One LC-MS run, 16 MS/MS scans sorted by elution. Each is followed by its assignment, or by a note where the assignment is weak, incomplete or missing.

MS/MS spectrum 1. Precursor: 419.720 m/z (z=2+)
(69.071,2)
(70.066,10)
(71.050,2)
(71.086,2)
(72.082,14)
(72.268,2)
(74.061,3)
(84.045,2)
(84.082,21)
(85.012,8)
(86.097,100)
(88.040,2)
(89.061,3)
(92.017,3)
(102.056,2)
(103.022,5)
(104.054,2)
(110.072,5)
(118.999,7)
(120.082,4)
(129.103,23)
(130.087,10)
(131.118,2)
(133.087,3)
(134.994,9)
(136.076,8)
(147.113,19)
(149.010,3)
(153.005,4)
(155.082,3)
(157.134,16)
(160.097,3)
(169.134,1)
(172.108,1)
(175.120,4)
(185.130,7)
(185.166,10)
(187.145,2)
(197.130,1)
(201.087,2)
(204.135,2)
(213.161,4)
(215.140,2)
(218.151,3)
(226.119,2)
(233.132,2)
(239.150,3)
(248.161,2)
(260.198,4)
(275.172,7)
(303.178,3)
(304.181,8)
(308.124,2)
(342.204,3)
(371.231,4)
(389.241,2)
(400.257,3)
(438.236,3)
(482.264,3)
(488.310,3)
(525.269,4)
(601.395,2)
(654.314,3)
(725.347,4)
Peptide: LAESYGAK - almost certain, 99%
Elemental formula: C37H59N9O13; Monoisotopic mass: 837.4232 Da; Intensity explained: 58%; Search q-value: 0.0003
Fragment annotation: [(147.113, "y1"), (218.151, "y2"), (275.172, "y3"), (438.236, "y4"), (525.269, "y5"), (654.314, "y6"), (725.347, "y7"), (185.130, "b2"), (129.103, "y1-H2O"), (130.087, "y1-NH3"), (157.134, "a2"), (201.087, "AE internal"), (308.124, "SYG internal"), (84.045, "imm E-H2O"), (84.082, "imm K-NH3"), (86.097, "imm L/I"), (102.056, "imm E"), (136.076, "imm Y")]

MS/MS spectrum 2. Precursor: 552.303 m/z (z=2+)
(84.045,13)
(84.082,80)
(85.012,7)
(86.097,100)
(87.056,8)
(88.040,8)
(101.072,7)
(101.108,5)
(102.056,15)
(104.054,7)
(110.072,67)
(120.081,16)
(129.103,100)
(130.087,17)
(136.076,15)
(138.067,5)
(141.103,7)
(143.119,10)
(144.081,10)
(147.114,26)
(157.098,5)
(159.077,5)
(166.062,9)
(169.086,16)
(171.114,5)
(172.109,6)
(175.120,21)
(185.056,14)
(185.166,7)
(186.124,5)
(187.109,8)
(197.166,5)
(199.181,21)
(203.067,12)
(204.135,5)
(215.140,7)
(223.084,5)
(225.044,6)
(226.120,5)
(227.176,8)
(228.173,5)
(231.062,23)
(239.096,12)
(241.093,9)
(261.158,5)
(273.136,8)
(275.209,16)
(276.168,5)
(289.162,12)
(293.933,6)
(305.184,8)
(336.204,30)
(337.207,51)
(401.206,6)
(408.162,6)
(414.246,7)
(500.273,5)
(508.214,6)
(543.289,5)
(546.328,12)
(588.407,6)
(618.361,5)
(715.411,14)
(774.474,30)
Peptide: DDVGETLVKK - almost certain, 99%
Elemental formula: C47H82N12O18; Monoisotopic mass: 1102.5870 Da; Intensity explained: 47%; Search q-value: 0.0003
Fragment annotation: [(147.114, "y1"), (275.209, "y2"), (588.407, "y5"), (774.474, "y7"), (231.062, "b2"), (129.103, "y1-H2O"), (130.087, "y1-NH3"), (88.040, "a1"), (203.067, "a2"), (543.289, "precursor-H2O++"), (401.206, "GETL internal"), (84.045, "imm E-H2O"), (84.082, "imm K-NH3"), (86.097, "imm L/I"), (101.108, "imm K"), (102.056, "imm E")]

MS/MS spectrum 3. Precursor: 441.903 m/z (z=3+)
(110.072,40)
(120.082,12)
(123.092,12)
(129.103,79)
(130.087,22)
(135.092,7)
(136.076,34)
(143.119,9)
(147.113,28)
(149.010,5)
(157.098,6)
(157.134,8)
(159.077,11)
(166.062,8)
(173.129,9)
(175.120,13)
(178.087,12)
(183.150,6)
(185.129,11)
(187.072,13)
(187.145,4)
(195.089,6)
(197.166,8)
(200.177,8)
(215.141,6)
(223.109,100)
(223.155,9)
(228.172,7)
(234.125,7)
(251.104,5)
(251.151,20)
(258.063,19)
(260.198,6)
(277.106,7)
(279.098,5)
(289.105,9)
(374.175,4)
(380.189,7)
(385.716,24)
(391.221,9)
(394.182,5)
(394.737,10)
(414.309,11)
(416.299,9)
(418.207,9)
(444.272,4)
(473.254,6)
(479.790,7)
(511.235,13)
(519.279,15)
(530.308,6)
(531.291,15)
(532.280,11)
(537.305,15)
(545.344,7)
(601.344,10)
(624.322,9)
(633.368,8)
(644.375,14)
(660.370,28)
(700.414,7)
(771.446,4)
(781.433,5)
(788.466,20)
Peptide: SYDAVKDEIRK - almost certain, 99%
Elemental formula: C57H94N16O20; Monoisotopic mass: 1322.6830 Da; Intensity explained: 43%; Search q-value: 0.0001
Fragment annotation: [(147.113, "y1"), (416.299, "y3"), (545.344, "y4"), (660.370, "y5"), (788.466, "y6"), (394.737, "y6++"), (444.272, "y7++"), (479.790, "y8++"), (537.305, "y9++"), (251.104, "b2"), (129.103, "y1-H2O"), (130.087, "y1-NH3"), (771.446, "y6-NH3"), (223.109, "a2"), (136.076, "imm Y")]

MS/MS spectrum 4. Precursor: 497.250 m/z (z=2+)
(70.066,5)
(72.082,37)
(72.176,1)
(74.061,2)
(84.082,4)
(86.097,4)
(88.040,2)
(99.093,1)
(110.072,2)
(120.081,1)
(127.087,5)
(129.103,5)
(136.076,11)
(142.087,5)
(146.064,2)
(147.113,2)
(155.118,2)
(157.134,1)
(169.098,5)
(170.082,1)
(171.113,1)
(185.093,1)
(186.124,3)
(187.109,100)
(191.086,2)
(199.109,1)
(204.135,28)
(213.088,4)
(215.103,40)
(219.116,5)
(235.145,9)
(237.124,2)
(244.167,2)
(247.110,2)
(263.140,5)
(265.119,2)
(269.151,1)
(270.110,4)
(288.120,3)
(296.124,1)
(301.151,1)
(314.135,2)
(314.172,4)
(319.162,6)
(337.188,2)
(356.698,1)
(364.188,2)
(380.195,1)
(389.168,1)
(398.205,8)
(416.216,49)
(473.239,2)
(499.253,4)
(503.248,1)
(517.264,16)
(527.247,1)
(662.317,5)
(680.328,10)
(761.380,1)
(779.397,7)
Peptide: DVVYTPDGK - almost certain, 99%
Elemental formula: C44H68N10O16; Monoisotopic mass: 992.4815 Da; Intensity explained: 88%; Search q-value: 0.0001
Fragment annotation: [(147.113, "y1"), (204.135, "y2"), (319.162, "y3"), (416.216, "y4"), (517.264, "y5"), (680.328, "y6"), (779.397, "y7"), (215.103, "b2"), (314.172, "b3"), (129.103, "y1-H2O"), (186.124, "y2-H2O"), (301.151, "y3-H2O"), (398.205, "y4-H2O"), (499.253, "y5-H2O"), (662.317, "y6-H2O"), (761.380, "y7-H2O"), (88.040, "a1"), (187.109, "a2"), (171.113, "TP-CO internal"), (185.093, "PD-CO internal"), (199.109, "TP internal"), (213.088, "PD internal"), (235.145, "VY-CO internal"), (237.124, "YT-CO internal"), (247.110, "YT-H2O internal"), (263.140, "VY internal"), (265.119, "YT internal"), (270.110, "PDG internal"), (296.124, "TPD-H2O internal"), (314.135, "TPD internal"), (364.188, "VYT internal"), (70.066, "imm P"), (72.082, "imm V"), (74.061, "imm T"), (84.082, "imm K-NH3"), (136.076, "imm Y")]

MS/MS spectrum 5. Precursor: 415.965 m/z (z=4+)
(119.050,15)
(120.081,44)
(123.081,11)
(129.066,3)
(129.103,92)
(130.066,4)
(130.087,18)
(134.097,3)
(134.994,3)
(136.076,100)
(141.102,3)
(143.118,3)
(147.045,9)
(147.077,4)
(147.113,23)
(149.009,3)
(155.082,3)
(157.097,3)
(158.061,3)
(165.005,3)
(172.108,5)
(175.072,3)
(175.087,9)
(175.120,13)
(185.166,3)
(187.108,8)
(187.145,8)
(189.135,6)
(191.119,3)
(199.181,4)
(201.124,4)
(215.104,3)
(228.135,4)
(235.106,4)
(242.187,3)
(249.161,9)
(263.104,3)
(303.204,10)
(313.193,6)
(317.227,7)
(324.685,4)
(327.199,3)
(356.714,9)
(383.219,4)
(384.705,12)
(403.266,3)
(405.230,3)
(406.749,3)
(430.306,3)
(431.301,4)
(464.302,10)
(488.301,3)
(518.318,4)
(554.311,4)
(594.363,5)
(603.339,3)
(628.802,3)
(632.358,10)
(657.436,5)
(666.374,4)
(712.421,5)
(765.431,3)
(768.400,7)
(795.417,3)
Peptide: YLKFDNDGNYKGVK - highly likely, 90%
Elemental formula: C76H113N19O23; Monoisotopic mass: 1659.8257 Da; Intensity explained: 54%; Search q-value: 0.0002
Fragment annotation: [(147.113, "y1"), (303.204, "y3"), (431.301, "y4"), (594.363, "y5"), (765.431, "y7"), (383.219, "y7++"), (628.802, "y11++"), (129.103, "y1-H2O"), (130.087, "y1-NH3"), (249.161, "a2"), (120.081, "imm F"), (136.076, "imm Y")]

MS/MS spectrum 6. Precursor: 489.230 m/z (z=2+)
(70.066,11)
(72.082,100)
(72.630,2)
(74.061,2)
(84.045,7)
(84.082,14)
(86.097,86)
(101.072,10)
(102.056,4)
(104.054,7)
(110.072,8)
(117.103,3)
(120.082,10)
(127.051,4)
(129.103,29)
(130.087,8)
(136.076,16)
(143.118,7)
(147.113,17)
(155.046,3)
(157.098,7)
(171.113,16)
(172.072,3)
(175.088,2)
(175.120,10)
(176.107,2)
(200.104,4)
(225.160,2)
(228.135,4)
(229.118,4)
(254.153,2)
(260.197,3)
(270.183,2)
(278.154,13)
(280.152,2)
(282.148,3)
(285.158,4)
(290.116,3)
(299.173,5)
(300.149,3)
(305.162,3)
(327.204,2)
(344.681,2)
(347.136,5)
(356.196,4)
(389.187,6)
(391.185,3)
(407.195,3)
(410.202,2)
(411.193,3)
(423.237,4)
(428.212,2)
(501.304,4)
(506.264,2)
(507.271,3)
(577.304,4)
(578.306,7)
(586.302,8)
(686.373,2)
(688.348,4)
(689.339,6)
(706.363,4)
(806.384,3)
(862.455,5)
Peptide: GNGYYTFR - highly likely, 90%
Elemental formula: C45H60N12O13; Monoisotopic mass: 976.4403 Da; Intensity explained: 12%; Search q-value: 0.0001
Fragment annotation: [(175.120, "y1"), (423.237, "y3"), (586.302, "y4"), (806.384, "y6"), (172.072, "b2"), (305.162, "y2-NH3"), (155.046, "b2-NH3"), (74.061, "imm T"), (120.082, "imm F"), (136.076, "imm Y")]
Likely co-fragmented peptide: LGVQAVEMK (2+), giving y1 147.113, b2 171.113, b3 270.183, y2 278.154, y3 407.195, y4 506.264, y5 577.304

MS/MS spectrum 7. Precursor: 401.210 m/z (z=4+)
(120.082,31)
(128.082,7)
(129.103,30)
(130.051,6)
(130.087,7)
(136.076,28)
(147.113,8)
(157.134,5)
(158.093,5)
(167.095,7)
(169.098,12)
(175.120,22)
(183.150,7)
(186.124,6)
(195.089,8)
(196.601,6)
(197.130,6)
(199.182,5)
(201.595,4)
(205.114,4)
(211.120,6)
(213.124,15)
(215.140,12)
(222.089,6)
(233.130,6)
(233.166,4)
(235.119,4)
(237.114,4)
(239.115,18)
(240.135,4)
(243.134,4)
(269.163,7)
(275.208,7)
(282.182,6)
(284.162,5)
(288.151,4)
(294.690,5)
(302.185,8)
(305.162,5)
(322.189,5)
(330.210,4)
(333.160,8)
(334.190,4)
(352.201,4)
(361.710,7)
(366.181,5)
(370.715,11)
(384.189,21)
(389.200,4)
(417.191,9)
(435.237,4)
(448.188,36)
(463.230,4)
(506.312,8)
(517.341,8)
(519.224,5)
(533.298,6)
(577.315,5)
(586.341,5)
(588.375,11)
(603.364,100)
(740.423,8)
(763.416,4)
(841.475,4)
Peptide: KGM[+15.9949]DAELTHPAIFR - almost certain, 99%
Elemental formula: C70H112N20O21S; Monoisotopic mass: 1600.8032 Da; Intensity explained: 59%; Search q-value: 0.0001
Fragment annotation: [(175.120, "y1"), (322.189, "y2"), (506.312, "y4"), (603.364, "y5"), (302.185, "y5++"), (740.423, "y6"), (370.715, "y6++"), (841.475, "y7"), (186.124, "b2"), (333.160, "b3"), (448.188, "b4"), (519.224, "b5"), (158.093, "y1-NH3"), (586.341, "y5-NH3"), (533.298, "y9-H2O++"), (169.098, "b2-NH3"), (269.163, "b3-CH4SO"), (384.189, "b4-CH4SO"), (305.162, "a3"), (197.130, "LT-H2O internal"), (211.120, "TH-CO internal"), (215.140, "LT internal"), (235.119, "HP internal"), (239.115, "TH internal"), (243.134, "EL internal"), (282.182, "PAI internal"), (334.190, "LTH-H2O internal"), (352.201, "LTH internal"), (120.082, "imm F")]

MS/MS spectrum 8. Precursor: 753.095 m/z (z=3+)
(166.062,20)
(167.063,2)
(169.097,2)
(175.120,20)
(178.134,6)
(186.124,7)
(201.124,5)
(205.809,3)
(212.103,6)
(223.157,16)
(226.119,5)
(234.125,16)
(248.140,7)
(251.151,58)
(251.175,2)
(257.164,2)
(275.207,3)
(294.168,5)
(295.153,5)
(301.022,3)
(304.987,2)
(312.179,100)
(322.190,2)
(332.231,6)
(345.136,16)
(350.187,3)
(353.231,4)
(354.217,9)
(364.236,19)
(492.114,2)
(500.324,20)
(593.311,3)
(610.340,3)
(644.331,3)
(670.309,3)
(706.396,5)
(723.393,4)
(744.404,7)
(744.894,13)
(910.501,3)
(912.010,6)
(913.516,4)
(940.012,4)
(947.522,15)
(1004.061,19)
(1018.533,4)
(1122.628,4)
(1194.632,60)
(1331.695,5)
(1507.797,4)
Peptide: IHIAGFGPNRPIAPNTTPAGKK - highly likely, 90%
Elemental formula: C102H165N31O27; Monoisotopic mass: 2256.2491 Da; Intensity explained: 34%; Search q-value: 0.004
Fragment annotation: [(275.207, "y2"), (332.231, "y3"), (500.324, "y5"), (913.516, "y9"), (912.010, "y18++"), (947.522, "y19++"), (1004.061, "y20++"), (251.151, "b2"), (364.236, "b3"), (223.157, "a2"), (226.119, "PAG internal"), (257.164, "AGK internal"), (322.190, "HIA internal"), (354.217, "PAGK internal")]

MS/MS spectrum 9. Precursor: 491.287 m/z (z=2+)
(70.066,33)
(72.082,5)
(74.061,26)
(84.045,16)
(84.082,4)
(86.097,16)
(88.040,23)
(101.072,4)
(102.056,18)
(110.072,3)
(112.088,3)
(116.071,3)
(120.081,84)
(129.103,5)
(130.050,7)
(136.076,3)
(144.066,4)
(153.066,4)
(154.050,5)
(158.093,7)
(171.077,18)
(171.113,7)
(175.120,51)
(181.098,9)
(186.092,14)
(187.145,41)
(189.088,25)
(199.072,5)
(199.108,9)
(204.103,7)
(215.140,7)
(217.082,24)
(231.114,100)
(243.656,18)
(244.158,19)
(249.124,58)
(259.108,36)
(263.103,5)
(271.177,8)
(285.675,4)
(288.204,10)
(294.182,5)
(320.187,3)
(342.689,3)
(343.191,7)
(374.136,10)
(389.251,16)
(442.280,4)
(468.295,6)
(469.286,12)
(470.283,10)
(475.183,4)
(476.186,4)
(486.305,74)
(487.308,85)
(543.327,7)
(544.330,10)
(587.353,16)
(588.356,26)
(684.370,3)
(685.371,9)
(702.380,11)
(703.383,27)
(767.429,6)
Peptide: TIFTTASIK - about even, 40%
Fragment annotation: [(767.429, "y7"), (215.140, "b2"), (129.103, "y1-H2O"), (74.061, "a1"), (187.145, "a2"), (84.082, "imm K-NH3"), (86.097, "imm L/I"), (120.081, "imm F")]
Likely co-fragmented peptide: EFDTPTLR (2+), giving y1 175.120, y2 288.204, y3 389.251, y4 486.305, y5 587.353, y6 702.380

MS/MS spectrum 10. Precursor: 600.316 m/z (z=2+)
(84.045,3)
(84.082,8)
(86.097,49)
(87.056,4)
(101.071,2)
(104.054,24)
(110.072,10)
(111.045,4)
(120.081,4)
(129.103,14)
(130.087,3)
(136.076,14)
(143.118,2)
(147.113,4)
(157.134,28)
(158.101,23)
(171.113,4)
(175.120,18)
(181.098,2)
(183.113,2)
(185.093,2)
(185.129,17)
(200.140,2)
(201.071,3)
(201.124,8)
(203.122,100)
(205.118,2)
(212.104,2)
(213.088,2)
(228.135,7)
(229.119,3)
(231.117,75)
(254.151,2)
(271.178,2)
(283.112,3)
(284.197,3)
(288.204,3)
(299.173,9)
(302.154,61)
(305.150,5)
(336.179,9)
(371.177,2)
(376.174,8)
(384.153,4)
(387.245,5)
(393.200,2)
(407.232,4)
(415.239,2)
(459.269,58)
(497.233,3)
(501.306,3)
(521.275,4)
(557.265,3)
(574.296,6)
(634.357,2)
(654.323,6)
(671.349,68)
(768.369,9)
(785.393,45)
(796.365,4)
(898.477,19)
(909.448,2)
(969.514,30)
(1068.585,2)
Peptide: MVAINPDGNIR - almost certain, 99%
Elemental formula: C50H86N16O16S; Monoisotopic mass: 1198.6128 Da; Intensity explained: 82%; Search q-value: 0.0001
Fragment annotation: [(175.120, "y1"), (288.204, "y2"), (459.269, "y4"), (574.296, "y5"), (671.349, "y6"), (336.179, "y6++"), (785.393, "y7"), (393.200, "y7++"), (898.477, "y8"), (969.514, "y9"), (1068.585, "y10"), (231.117, "b2"), (302.154, "b3"), (415.239, "b4"), (271.178, "y2-NH3"), (557.265, "y5-NH3"), (654.323, "y6-NH3"), (768.369, "y7-NH3"), (203.122, "a2"), (387.245, "a4"), (143.118, "VA-CO internal"), (157.134, "AI-CO internal"), (171.113, "VA internal"), (185.093, "PD-CO internal"), (185.129, "AI internal"), (200.140, "IN-CO internal"), (212.104, "NP internal"), (213.088, "PD internal"), (228.135, "IN internal"), (284.197, "VAI internal"), (299.173, "AIN internal"), (384.153, "NPDG internal"), (86.097, "imm L/I"), (87.056, "imm N"), (104.054, "imm M")]

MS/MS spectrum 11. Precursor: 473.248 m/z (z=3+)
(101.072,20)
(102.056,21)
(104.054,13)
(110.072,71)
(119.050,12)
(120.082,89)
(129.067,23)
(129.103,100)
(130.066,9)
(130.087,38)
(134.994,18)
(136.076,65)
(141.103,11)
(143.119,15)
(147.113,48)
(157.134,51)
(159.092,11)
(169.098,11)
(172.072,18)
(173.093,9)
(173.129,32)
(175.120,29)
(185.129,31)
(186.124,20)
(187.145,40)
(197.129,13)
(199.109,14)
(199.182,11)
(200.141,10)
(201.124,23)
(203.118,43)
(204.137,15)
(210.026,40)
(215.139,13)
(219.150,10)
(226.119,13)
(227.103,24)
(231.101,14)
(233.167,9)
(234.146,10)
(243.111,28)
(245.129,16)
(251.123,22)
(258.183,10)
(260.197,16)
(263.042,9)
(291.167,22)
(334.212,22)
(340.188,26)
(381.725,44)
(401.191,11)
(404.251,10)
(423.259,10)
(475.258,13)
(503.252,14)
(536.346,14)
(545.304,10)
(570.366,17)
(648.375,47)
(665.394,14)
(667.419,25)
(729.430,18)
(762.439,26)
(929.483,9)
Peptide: AGNVFSGHPFLSGK - almost certain, 99%
Elemental formula: C65H96N18O18; Monoisotopic mass: 1416.7150 Da; Intensity explained: 35%; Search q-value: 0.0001
Fragment annotation: [(147.113, "y1"), (204.137, "y2"), (291.167, "y3"), (404.251, "y4"), (648.375, "y6"), (929.483, "y9"), (129.067, "b2"), (243.111, "b3"), (129.103, "y1-H2O"), (130.087, "y1-NH3"), (186.124, "y2-H2O"), (101.072, "a2"), (110.072, "imm H"), (120.082, "imm F")]

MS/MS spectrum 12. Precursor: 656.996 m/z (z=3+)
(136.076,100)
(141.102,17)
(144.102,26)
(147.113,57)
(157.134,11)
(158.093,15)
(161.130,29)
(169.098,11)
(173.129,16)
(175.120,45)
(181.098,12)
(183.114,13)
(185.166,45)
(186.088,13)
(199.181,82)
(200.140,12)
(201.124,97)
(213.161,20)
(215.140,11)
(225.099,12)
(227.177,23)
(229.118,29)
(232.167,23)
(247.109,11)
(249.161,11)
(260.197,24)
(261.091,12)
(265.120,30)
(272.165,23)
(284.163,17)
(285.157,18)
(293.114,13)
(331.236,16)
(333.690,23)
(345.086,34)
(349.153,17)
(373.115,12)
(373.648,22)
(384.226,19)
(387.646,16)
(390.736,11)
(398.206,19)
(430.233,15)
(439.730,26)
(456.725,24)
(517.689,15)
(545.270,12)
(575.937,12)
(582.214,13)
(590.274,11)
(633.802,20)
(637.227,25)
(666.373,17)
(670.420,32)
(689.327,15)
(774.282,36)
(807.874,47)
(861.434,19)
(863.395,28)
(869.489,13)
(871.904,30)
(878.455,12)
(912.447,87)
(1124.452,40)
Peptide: IIQGYQC[+57.0215]VEPDSTRFR - highly likely, 90%
Elemental formula: C85H133N25O27S; Monoisotopic mass: 1967.9523 Da; Intensity explained: 32%; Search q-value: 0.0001
Fragment annotation: [(175.120, "y1"), (666.373, "y5"), (333.690, "y5++"), (878.455, "y7"), (439.730, "y7++"), (633.802, "y10++"), (807.874, "y13++"), (871.904, "y14++"), (227.177, "b2"), (158.093, "y1-NH3"), (861.434, "y7-NH3"), (545.270, "y9-NH3++"), (863.395, "y14-NH3++"), (199.181, "a2"), (349.153, "QGY internal"), (136.076, "imm Y")]

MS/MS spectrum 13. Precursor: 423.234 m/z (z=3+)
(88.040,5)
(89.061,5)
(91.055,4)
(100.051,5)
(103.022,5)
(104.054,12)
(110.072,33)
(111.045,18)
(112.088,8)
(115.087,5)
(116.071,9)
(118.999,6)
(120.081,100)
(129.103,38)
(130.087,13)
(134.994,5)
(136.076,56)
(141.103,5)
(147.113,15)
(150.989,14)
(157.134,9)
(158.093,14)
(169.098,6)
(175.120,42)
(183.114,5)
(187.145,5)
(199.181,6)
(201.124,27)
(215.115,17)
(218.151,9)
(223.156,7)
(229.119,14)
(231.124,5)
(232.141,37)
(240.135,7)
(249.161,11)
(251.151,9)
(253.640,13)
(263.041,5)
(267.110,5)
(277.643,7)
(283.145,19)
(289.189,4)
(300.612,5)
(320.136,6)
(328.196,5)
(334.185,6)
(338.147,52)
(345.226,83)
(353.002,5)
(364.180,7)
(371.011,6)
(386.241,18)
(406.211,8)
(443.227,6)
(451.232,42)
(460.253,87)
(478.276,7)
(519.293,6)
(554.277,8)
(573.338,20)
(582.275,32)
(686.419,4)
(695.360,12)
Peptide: AEHIMLLDLGR - almost certain, 99%
Elemental formula: C55H94N16O16S; Monoisotopic mass: 1266.6754 Da; Intensity explained: 55%; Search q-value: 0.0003
Fragment annotation: [(175.120, "y1"), (232.141, "y2"), (345.226, "y3"), (460.253, "y4"), (573.338, "y5"), (686.419, "y6"), (338.147, "b3"), (451.232, "b4"), (582.275, "b5"), (695.360, "b6"), (158.093, "y1-NH3"), (215.115, "y2-NH3"), (328.196, "y3-NH3"), (443.227, "y4-NH3"), (320.136, "b3-H2O"), (554.277, "a5"), (201.124, "LD-CO internal"), (223.156, "HI-CO internal"), (229.119, "LD internal"), (251.151, "HI internal"), (267.110, "EH internal"), (88.040, "imm D"), (104.054, "imm M"), (110.072, "imm H"), (112.088, "imm R-NH3")]

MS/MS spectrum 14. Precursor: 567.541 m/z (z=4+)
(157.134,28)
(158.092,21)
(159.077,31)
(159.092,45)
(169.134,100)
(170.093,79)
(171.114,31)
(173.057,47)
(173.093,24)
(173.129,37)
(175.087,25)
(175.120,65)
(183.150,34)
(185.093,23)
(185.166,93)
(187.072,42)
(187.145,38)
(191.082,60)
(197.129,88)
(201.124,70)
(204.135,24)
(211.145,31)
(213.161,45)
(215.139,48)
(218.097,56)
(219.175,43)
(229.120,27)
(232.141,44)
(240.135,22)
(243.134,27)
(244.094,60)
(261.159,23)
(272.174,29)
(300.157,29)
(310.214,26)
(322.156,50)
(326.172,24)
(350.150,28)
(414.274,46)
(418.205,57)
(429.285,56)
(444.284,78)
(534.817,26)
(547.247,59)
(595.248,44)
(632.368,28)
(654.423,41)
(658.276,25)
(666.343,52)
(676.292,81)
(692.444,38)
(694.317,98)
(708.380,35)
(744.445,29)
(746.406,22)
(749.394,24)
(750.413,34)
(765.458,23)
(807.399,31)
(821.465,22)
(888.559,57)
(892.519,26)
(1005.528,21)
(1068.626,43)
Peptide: AAEHEGVIEPTQELMKDIEK - highly likely, 90%
Elemental formula: C97H159N25O35S; Monoisotopic mass: 2266.1151 Da; Intensity explained: 9%; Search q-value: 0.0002
Fragment annotation: [(1005.528, "y8"), (666.343, "y11++"), (595.248, "b6"), (694.317, "b7"), (807.399, "b8")]
Likely co-fragmented peptide: DGAALM[+15.9949]FPLGK (2+), giving b2 173.057, y2 204.135, b3 244.094, y4 414.274, y6 708.380, y7 821.465

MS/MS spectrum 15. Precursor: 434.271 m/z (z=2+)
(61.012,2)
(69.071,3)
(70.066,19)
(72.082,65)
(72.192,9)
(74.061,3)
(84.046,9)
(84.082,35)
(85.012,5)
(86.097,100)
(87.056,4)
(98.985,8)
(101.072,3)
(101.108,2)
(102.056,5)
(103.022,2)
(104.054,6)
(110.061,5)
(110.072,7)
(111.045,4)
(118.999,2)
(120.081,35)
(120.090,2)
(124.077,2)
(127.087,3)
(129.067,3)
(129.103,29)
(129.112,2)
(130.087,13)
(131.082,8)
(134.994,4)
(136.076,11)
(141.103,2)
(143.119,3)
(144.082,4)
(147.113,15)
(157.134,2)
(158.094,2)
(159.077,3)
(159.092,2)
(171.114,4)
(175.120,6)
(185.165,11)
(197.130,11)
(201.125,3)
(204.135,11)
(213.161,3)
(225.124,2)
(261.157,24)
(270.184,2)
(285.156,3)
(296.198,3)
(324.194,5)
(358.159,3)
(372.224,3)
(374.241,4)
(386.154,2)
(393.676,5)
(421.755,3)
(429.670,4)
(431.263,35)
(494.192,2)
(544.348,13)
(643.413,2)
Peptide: [-17.0265]-QIVIGLGGK - almost certain, 99%
Elemental formula: C40H70N10O11; Monoisotopic mass: 866.5226 Da; Intensity explained: 67%; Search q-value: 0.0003
Fragment annotation: [(147.113, "y1"), (204.135, "y2"), (261.157, "y3"), (374.241, "y4"), (431.263, "y5"), (544.348, "y6"), (643.413, "y7"), (225.124, "b2"), (324.194, "b3"), (129.103, "y1-H2O"), (130.087, "y1-NH3"), (84.046, "a1"), (197.130, "a2"), (296.198, "a3"), (143.119, "IG-CO internal"), (171.114, "IG internal"), (185.165, "IV-CO internal"), (213.161, "IV internal"), (270.184, "VIG internal"), (285.156, "GLGG internal"), (72.082, "imm V"), (84.082, "imm K-NH3"), (86.097, "imm L/I"), (101.072, "imm Q"), (101.108, "imm K")]

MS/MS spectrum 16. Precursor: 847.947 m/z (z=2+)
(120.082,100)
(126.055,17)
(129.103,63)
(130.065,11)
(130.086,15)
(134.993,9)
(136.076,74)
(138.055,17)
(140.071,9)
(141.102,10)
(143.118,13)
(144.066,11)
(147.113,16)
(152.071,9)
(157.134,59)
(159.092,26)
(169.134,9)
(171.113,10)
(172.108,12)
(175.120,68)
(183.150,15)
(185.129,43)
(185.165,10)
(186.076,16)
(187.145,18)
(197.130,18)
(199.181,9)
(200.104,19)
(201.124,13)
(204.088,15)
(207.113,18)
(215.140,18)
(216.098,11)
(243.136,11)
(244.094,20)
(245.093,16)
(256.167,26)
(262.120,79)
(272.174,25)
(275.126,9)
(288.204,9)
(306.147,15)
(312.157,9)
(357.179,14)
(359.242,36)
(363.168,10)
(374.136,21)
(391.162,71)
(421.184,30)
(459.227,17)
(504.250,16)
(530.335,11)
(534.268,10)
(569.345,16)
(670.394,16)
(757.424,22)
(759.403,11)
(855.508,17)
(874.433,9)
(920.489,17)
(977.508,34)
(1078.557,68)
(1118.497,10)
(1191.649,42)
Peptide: FNEIITGYSPVDIAR - almost certain, 99%
Elemental formula: C77H119N19O24; Monoisotopic mass: 1693.8675 Da; Intensity explained: 55%; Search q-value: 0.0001
Fragment annotation: [(175.120, "y1"), (359.242, "y3"), (670.394, "y6"), (757.424, "y7"), (920.489, "y8"), (977.508, "y9"), (1078.557, "y10"), (1191.649, "y11"), (262.120, "b2"), (391.162, "b3"), (504.250, "b4"), (245.093, "b2-NH3"), (374.136, "b3-NH3"), (363.168, "a3"), (169.134, "PV-CO internal"), (187.145, "IT-CO internal"), (197.130, "PV internal"), (215.140, "IT internal"), (216.098, "NE-CO internal"), (243.136, "EI internal"), (244.094, "NE internal"), (312.157, "PVD internal"), (357.179, "NEI internal"), (120.082, "imm F"), (136.076, "imm Y")]
Likely co-fragmented peptide: AIAAYLWQHADNAEDDNDEIIR (3+), giving b2 185.129, b3 256.167, y2 288.204, y4 530.335, y6 759.403, y7 874.433, y9 1118.497

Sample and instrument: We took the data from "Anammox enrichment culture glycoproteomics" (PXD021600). Organisms in this study: Candidatus Kuenenia stuttgartensis and Candidatus Brocadia sapporoensis. Sample conditions: material: enrichment culture biomass. Proteolysis: trypsin. The fragmentation method was HCD, and the measurements were made on Q Exactive.